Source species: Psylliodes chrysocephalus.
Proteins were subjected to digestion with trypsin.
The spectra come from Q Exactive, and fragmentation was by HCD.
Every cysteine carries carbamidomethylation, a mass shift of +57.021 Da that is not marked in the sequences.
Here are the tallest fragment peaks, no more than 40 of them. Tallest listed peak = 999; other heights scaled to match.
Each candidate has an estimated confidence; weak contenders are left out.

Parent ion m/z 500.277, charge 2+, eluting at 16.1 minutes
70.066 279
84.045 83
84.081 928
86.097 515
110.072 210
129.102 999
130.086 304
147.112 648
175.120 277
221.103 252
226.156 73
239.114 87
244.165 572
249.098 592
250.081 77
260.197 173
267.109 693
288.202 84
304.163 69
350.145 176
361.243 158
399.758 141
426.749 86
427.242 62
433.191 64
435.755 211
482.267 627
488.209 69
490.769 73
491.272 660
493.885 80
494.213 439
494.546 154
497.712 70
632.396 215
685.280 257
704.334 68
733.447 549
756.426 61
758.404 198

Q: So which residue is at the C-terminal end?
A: Lysine (K).

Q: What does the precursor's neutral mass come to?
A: A neutral mass of 998.539 Da follows from (m/z − 1.00728) × 2.

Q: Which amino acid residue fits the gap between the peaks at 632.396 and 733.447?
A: The interval measures 101.051 and matches threonine (T), residue mass 101.048.

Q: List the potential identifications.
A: EHTGTLTIK
Certainty: 99%

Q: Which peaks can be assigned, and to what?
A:
147.112,y1
260.197,y2
361.243,y3
632.396,y6
733.447,y7
435.755,y8++
267.109,b2
129.102,y1-H2O
130.086,y1-NH3
426.749,y8-H2O++
427.242,y8-NH3++
249.098,b2-H2O
350.145,b3-H2O
239.114,a2
491.272,parent-H2O++
84.045,immonium E-H2O
84.081,immonium K-NH3
86.097,immonium L/I
110.072,immonium H

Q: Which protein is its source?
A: non-specific serine/threonine protein kinase (PSYICH_LOCUS4557, A0A9P0CR31), residues 4116 to 4124.

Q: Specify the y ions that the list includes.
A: y1, y2, y3, y6, y7 and y8.